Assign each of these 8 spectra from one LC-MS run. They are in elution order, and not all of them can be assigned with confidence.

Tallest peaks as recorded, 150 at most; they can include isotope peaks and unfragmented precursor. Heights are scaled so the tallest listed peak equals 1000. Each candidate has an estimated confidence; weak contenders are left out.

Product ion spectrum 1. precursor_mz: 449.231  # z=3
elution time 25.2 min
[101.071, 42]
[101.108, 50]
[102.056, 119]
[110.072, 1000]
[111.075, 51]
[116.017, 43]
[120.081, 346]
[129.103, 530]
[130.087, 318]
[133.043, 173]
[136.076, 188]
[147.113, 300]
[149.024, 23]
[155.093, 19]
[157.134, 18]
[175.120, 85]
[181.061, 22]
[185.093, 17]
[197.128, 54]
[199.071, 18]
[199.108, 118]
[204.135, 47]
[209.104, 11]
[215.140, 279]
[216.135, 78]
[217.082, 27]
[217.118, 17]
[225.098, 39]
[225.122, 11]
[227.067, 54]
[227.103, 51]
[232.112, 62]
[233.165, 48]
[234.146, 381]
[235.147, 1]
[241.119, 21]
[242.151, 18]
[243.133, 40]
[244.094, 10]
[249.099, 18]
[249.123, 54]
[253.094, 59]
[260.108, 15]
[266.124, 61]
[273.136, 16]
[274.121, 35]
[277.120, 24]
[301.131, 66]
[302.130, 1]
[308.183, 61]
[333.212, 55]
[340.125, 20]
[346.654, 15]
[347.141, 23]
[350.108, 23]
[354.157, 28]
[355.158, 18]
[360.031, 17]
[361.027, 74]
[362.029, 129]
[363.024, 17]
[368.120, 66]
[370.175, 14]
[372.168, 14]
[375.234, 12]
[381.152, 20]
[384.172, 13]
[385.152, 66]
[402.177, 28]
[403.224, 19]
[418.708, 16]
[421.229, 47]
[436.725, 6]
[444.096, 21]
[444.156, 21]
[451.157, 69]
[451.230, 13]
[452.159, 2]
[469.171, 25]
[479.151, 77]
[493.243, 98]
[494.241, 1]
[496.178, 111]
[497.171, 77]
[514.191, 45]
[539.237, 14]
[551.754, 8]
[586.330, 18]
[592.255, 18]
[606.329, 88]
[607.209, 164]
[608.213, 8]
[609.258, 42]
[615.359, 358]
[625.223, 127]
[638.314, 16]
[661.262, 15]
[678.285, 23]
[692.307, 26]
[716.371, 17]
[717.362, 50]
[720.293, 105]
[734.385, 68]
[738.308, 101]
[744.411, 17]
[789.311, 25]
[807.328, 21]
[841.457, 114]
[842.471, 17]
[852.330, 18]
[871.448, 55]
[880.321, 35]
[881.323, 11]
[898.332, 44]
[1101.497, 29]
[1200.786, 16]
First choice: IFEDPEPSKQR, 25% / SHGMNRTEVVSK at M+1, 5%
The fragments do not clearly separate these candidates.
Assignments, taking the likeliest candidate:
- Imm-Q, 101.071
- Imm-K, 101.108
- Imm-E, 102.056
- Imm-F, 120.081
- y1, 175.120
- a2, 233.165
- y5^2+, 308.183
- y7^2+, 421.229
- y5, 615.359
- y7, 841.457

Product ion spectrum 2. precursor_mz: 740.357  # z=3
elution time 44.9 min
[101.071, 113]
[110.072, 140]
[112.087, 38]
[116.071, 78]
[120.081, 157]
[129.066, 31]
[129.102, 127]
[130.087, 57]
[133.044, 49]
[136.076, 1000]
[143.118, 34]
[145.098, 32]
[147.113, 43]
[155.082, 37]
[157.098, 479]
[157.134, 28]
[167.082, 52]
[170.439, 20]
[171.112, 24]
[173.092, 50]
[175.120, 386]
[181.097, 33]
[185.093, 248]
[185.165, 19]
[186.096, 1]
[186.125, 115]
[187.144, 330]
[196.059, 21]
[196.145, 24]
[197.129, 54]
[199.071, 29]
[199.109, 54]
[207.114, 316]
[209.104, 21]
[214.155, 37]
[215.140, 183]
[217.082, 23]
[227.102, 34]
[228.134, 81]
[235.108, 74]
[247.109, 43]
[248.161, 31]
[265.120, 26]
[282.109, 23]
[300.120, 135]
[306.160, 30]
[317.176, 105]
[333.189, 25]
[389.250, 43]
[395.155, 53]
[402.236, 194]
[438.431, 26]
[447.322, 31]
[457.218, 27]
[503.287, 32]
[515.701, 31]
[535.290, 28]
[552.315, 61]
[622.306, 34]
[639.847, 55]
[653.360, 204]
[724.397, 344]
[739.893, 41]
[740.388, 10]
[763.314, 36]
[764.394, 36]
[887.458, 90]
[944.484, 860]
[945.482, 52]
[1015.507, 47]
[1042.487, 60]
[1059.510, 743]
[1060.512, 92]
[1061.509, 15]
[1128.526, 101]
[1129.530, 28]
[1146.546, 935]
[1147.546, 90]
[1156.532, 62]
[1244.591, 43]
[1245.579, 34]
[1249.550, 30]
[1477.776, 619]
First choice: no confident match

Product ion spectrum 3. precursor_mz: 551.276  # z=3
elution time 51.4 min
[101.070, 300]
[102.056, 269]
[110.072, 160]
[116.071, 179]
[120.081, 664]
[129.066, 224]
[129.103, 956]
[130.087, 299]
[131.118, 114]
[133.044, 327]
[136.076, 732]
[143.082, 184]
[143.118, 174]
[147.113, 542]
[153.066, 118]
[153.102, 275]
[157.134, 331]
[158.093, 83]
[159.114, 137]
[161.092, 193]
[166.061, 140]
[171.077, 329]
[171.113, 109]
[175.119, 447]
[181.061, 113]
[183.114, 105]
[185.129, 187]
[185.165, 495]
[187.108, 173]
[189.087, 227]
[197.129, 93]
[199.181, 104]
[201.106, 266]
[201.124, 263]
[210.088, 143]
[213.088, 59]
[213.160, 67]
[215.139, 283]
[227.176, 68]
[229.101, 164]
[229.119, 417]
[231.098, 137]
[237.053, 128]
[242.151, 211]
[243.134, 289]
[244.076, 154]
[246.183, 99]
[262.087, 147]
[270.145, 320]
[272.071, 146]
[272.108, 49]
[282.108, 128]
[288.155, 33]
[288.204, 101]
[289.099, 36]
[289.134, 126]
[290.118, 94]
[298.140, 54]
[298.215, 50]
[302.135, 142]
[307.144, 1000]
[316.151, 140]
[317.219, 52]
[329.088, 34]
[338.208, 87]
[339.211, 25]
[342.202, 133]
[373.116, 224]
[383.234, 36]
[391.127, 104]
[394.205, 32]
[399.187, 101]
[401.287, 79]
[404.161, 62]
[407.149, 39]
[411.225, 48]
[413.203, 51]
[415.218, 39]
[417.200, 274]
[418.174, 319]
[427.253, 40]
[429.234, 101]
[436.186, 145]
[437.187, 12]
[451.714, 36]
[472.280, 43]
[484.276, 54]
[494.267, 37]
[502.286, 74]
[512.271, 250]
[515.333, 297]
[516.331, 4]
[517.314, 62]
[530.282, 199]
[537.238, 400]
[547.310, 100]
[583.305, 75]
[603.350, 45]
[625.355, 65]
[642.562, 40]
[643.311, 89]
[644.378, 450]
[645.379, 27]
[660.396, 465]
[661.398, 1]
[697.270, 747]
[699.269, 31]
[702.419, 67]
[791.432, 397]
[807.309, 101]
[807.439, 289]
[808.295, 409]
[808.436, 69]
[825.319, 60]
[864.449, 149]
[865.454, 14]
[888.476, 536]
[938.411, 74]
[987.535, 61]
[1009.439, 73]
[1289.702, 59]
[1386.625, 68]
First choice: TSVELIALQC(cam)TEC(cam)K, 98%
Modified residues: carbamidomethylation on C10 and carbamidomethylation on C13; Source protein: Large ribosomal subunit protein bL33 (rpmG, A0AA87TEU4); Residues whose order the peaks leave open: T1-S2
Assignments:
- Imm-Q, 101.070
- Imm-E, 102.056
- y1-18, 129.103
- y1-17, 130.087
- Imm-C(cam), 133.044
- y1, 147.113
- a2, 161.092
- b2-18, 171.077
- b2, 189.087
- b3-18, 270.145
- b3, 288.155
- y2-18, 289.134
- y2-17, 290.118
- internal-SVE-18, 298.140
- internal-LIA, 298.215
- y2, 307.144
- internal-SVE, 316.151
- internal-VEL, 342.202
- internal-C(cam)TE-18, 373.116
- internal-C(cam)TE, 391.127
- b4-18, 399.187
- y6-18^2+, 404.161
- b4, 417.200
- y3-18, 418.174
- internal-ELIA, 427.253
- internal-SVEL, 429.234
- y3, 436.186
- y3 isotope, 437.187
- a5, 502.286
- b5-18, 512.271
- b5, 530.282
- y4, 537.238
- b6-18, 625.355
- y5, 697.270
- y6-18, 807.309
- y6-17, 808.295
- y6, 825.319
- y7, 938.411
- y8, 1009.439

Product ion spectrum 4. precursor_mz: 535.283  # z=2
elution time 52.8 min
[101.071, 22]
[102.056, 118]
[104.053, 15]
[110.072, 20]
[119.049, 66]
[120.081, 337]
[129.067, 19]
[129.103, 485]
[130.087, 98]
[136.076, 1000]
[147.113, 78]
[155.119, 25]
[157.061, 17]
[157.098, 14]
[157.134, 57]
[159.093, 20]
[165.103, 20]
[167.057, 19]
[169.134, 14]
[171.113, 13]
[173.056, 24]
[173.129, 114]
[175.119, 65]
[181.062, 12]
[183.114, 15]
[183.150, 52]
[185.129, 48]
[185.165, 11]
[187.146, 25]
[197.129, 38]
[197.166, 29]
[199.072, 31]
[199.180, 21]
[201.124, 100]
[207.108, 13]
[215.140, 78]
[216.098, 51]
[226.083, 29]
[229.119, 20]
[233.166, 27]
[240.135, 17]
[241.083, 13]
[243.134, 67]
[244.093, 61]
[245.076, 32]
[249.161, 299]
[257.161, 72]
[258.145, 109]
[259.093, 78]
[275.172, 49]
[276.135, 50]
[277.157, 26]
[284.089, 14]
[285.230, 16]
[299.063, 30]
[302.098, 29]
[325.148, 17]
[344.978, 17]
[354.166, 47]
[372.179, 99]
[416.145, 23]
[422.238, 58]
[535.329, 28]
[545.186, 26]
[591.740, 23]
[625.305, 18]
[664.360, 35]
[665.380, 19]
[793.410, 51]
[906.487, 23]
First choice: YLEELFQK, 85%
Modified residues: none; Source protein: RNA methyltransferase, TrmH family, group 1 (HMPREF9195_00835, A0AA87TFA7); Residues whose order the peaks leave open: E4-L5
Assignments:
- Imm-Q, 101.071
- Imm-E, 102.056
- Imm-F, 120.081
- y1-18, 129.103
- y1-17, 130.087
- Imm-Y, 136.076
- y1, 147.113
- internal-LE-28, 215.140
- internal-EE-18, 241.083
- internal-LE, 243.134
- a2, 249.161
- y2-18, 257.161
- y2-17, 258.145
- internal-EE, 259.093
- y2, 275.172
- internal-FQ, 276.135
- b2, 277.157
- internal-LEE-18, 354.166
- internal-LEE, 372.179
- y3, 422.238
- y5, 664.360
- y6, 793.410
- y7, 906.487

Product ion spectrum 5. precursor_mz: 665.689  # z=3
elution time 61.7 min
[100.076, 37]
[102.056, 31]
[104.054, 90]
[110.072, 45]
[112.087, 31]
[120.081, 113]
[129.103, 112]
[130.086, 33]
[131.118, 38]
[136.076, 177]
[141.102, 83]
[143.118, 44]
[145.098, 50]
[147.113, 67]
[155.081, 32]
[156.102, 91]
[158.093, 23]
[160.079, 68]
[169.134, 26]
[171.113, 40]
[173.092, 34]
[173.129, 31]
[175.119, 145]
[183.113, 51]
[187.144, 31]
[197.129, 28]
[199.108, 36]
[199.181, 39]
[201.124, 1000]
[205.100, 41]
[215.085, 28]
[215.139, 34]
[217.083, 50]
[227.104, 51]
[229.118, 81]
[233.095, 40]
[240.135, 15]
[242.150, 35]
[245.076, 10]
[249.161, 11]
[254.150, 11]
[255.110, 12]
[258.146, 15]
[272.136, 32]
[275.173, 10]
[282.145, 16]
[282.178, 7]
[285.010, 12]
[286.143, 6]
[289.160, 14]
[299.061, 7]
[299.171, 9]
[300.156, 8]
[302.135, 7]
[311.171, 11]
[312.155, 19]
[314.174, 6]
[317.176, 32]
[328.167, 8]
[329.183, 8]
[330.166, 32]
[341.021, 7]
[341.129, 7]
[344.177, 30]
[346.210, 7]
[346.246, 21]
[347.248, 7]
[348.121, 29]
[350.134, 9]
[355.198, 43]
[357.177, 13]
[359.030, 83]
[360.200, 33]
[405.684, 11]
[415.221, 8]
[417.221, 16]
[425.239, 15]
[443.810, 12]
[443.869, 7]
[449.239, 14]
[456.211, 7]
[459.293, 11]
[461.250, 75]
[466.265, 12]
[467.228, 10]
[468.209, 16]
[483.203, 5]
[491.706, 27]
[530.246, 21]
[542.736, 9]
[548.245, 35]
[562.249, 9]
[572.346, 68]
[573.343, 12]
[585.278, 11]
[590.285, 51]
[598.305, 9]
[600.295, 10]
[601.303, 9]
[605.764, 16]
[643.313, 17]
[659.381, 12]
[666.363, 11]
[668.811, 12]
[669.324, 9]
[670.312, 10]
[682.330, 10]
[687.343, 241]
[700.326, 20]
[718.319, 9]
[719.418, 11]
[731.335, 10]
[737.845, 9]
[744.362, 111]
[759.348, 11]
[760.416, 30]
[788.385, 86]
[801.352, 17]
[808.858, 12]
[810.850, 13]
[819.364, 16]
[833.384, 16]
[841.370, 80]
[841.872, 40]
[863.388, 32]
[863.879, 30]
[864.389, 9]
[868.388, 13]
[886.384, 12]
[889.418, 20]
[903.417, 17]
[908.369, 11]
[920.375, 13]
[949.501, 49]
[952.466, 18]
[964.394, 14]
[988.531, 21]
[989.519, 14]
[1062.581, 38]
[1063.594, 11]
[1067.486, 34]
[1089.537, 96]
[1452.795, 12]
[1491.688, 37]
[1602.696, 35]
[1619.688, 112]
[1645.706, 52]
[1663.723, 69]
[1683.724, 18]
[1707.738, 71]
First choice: ATQGLADYIIETFPEKAK, 70%
Assignments:
- Imm-E, 102.056
- Imm-F, 120.081
- y1-18, 129.103
- y1-17, 130.086
- Imm-Y, 136.076
- a2, 145.098
- y1, 147.113
- b2-18, 155.081
- b2, 173.092
- y2-17, 201.124
- internal-GLA, 242.150
- internal-QGL, 299.171
- internal-LAD, 300.156
- internal-EKA-18, 311.171
- internal-EKA, 329.183
- y3, 346.246
- y3 isotope, 347.248
- internal-ADY, 350.134
- internal-PEK, 355.198
- internal-GLAD, 357.177
- y5, 572.346
- y8, 949.501
- y9, 1062.581

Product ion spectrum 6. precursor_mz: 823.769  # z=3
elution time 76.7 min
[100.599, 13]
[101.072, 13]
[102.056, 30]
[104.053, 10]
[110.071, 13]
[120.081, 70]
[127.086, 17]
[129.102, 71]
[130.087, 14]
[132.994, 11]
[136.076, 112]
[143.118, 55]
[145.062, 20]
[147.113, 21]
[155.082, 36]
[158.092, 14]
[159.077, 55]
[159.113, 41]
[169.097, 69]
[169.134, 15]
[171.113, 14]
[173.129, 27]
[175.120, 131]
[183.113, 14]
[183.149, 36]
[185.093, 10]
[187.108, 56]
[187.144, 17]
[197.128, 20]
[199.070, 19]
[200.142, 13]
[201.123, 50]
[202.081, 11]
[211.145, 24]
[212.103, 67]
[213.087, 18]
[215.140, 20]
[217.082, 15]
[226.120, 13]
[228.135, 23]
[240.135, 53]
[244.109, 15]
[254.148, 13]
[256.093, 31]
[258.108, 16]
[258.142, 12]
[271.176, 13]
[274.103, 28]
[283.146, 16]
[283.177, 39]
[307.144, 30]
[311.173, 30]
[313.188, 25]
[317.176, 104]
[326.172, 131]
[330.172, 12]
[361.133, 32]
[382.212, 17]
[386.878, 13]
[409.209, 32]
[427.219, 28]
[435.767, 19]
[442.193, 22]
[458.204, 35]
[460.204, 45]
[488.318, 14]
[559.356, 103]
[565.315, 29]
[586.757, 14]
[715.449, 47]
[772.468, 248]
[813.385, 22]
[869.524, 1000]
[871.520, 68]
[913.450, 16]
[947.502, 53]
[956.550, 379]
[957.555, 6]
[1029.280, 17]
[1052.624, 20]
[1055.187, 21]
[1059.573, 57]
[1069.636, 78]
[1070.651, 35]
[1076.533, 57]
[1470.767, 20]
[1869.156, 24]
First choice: no confident match

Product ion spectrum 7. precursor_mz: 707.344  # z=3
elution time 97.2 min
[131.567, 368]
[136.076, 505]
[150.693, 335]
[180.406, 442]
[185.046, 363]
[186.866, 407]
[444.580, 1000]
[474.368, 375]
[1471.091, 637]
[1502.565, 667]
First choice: unknown

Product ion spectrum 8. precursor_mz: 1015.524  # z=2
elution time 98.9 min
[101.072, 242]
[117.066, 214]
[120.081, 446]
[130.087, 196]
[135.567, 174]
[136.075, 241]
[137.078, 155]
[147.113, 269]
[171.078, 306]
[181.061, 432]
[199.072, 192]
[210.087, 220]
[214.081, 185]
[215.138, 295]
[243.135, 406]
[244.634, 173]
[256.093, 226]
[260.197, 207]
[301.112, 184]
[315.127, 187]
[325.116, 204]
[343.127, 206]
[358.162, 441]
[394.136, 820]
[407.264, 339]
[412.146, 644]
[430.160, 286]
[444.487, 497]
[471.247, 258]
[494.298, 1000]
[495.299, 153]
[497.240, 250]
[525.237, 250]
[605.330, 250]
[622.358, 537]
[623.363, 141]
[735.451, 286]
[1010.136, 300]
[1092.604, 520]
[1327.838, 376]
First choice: ESGSSLYTLLEDIQSFIK, 90%
Modified residues: none; Source protein: DDH domain-containing protein (HMPREF9195_01383, A0AA87NQH9); Residues whose order the peaks leave open: E1-L9, L10-D12
Assignments:
- Imm-Q, 101.072
- Imm-F, 120.081
- y1-17, 130.087
- Imm-Y, 136.075
- y1, 147.113
- b2-18, 199.072
- internal-TL, 215.138
- internal-LE, 243.135
- b3-18, 256.093
- y2, 260.197
- b4-18, 343.127
- internal-LED, 358.162
- y3, 407.264
- b5-18, 430.160
- internal-LLED, 471.247
- y4, 494.298
- y4 isotope, 495.299
- y5-17, 605.330
- y5, 622.358
- y5 isotope, 623.363
- y6, 735.451
- y9, 1092.604

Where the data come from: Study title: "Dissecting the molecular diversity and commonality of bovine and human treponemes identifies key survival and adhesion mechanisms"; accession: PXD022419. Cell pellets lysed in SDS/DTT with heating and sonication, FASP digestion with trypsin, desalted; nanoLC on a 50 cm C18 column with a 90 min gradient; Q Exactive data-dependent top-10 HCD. Experimental condition: material: cell pellet. Protease for the digest: trypsin. Acquisition instrument: Q Exactive.